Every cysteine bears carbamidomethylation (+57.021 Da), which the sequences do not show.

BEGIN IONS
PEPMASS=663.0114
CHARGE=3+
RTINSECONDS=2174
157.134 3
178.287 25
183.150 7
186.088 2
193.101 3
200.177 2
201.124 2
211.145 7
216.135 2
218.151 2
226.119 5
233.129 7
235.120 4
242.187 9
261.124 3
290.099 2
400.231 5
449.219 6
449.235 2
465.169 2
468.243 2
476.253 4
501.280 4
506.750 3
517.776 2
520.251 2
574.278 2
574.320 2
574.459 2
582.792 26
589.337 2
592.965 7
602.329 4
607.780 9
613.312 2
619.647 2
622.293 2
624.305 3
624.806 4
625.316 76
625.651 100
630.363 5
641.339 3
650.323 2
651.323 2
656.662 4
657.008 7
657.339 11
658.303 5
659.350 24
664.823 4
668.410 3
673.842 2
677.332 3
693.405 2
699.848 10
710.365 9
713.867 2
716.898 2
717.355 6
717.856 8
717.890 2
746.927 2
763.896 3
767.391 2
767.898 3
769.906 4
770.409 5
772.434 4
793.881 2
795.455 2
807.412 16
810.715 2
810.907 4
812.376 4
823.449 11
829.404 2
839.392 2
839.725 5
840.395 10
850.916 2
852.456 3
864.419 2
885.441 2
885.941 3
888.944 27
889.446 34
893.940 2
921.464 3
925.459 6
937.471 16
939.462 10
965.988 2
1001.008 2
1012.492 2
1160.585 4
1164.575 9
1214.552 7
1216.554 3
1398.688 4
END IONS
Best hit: LPYSKPHPQVYLDCAAK (0.99)
Molecular formula: C91H139N23O25S | Mass error: +4.6 ppm | Intensity explained: 63% | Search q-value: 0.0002 | Taxon: Escherichia coli | Measured neutral mass: 1986.012 Da | Stretches of unproven order: P8-Q9, L12-D13, C14-A15, A16-K17
Fragment annotation: 625.651 (y16³⁺ iso1); 625.316 (y16³⁺); 889.446 (y15²⁺ iso1); 888.944 (y15²⁺); 582.792 (y10²⁺); 807.412 (y14²⁺); 937.471 (y16²⁺); 823.449 (b7); 657.339 (parent-NH3³⁺); 699.848 (y12²⁺); 840.395 (y7); 939.462 (y8); 710.365 (internal-PYSKPH); 1164.575 (y10); 183.150 (a2); 657.008 (parent-H2O³⁺); 211.145 (b2); 592.965 (y15³⁺); 449.219 (y4); 770.409 (b13²⁺ iso1); 476.253 (internal-PYSK); 769.906 (b13²⁺); 1398.688 (y12); 763.896 (y13²⁺); 885.941 (b15²⁺ iso1); 677.332 (y6); 218.151 (y2); 651.323 (y11²⁺); 589.337 (b5); 795.455 (a7); 885.441 (b15²⁺); 201.124 (y2-NH3); 574.278 (y10-NH3²⁺); 574.320 (b10²⁺)

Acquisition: The biological source of the sample is Escherichia coli. The study examines how the 30S ribosomal subunit is recruited to mRNAs by ribosomal protein bS1 and RNA polymerase, combining cryo-EM, single-molecule fluorescence and whole-cell cross-linking mass spectrometry. These runs are peptide size-exclusion fractions of one cross-linked E. coli sample enriched by RNA polymerase (RpoB) pull-down, each injected once or twice. Sample conditions: fraction: peptide SEC fraction 9. Digest: trypsin. Note that the data were acquired on Orbitrap Fusion Lumos with HCD fragmentation.